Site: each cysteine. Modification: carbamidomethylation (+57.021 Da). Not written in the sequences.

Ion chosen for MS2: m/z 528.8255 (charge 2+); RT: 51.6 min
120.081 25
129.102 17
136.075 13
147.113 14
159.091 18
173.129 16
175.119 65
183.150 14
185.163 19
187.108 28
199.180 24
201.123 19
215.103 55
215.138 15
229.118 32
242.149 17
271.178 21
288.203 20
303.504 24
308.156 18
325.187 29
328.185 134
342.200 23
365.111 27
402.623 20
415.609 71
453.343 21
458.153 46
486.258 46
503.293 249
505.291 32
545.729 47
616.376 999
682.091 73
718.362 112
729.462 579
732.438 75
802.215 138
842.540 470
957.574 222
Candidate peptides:
- VDLLLSQIR, probability 0.99
Mods: none
Molecular formula: C47H85N13O14
Monoisotopic mass: 1055.6339 Da
Backbone bonds with an ion: 7 of 8
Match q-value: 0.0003
Taxon: Chlamydomonas reinhardtii
Observed mass: 1055.636 Da
Order taken from the database: S6-Q7
Fragment ions: 173.129: int(LS-CO) | 175.119: y1 | 187.108: a2 | 201.123: int(LS) | 215.103: b2 | 229.118: int(DL) | 242.149: int(QI) | 271.178: y2-NH3 | 288.203: y2 | 328.185: b3 | 342.200: int(DLL) | 486.258: y4-NH3 | 503.293: y4 | 616.376: y5 | 729.462: y6 | 842.540: y7 | 957.574: y8

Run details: The sample comes from Chlamydomonas reinhardtii. Cells disrupted with glass beads; membrane-enriched pellet solubilized in SDS/Laemmli, stacked in NuPAGE gel, in-gel trypsin digestion; nanoLC-MS/MS on a C18 column with 120-min gradient, Q Exactive HF, label-free. Experimental condition: material: cells, membrane-enriched pellet; treatment: UV-B; time: 16 h; medium: High Salt Medium. Proteolysis: trypsin. Measured on Q Exactive HF.